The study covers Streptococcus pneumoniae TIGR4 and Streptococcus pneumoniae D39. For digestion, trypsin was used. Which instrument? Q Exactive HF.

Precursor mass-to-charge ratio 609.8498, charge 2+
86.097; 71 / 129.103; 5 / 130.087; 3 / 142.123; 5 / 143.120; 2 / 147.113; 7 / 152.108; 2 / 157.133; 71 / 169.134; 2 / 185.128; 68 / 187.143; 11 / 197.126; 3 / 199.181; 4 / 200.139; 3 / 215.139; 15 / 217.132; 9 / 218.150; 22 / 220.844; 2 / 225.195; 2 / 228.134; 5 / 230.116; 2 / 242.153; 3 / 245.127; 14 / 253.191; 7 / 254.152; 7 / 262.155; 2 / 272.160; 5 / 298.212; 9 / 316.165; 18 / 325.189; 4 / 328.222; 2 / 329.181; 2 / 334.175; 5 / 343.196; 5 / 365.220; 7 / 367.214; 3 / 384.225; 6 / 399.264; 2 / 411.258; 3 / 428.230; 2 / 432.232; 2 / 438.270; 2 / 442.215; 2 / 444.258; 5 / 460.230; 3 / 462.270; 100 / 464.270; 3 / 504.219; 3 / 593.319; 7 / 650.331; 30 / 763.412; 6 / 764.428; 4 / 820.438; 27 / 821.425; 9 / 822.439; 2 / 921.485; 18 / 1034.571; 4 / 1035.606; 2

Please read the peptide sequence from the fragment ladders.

Precursor at m/z 609.8498 and 2+, hence neutral mass 1217.685 Da.

The y series goes from the C-terminus, and its starting value is water plus a proton (19.018):
y1 147.113: +128.095 = K
y2 218.150: +71.037 = A
y3 365.220: +147.070 = F
y4 462.270: +97.050 = P
y6 650.331: +188.061 = a gap that could be G + M, or S + T
y7 763.412: +113.081 = L/I
y8 820.438: +57.026 = G
y9 921.485: +101.047 = T
y10 1034.571: +113.086 = L/I
Between the last y ion and the whole peptide (MH+): 184.12 = a gap that could be A + L/I

From a start of one proton (1.007), the b ions read from the N-terminal end:
b2 185.128: +184.121 = a gap that could be A + L/I
b3 298.212: +113.084 = L/I
b4 399.264: +101.052 = T

Reading, N- to C-terminus: [gap 184.121]LTGL[gap 188.061]PFAK (unresolved stretches are given as masses). L stands for leucine or isoleucine, which have the same mass.

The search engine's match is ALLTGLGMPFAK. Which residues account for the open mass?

184.121 = AL (calculated 184.121)
188.061 = GM (calculated 188.062)
Calculated mass 1217.684 Da; observed 1217.685 Da.

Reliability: 99%
Marked peaks: 462.270 y4+, 157.133 a2+, 86.097 Imm-L/I, 185.128 b2+, 650.331 y6+, 820.438 y8+, 218.150 y2+, 921.485 y9+, 316.165 internal PFA, 215.139 internal LT, 245.127 internal PF, 187.143 internal LT-CO, 298.212 b3+, 217.132 internal PF-CO, 365.220 y3+, 254.152 internal LTG-H2O, 147.113 y1+, 763.412 y7+, 129.103 y1-H2O+, 444.258 y4-H2O+, 272.160 internal LTG, 228.134 internal GLG, 1034.571 y10+, 197.126 internal LT-H2O, 130.087 y1-NH3+, 200.139 y2-H2O+, 438.270 b5-H2O+, 399.264 b4+, 328.222 internal LLT, 329.181 internal TGLG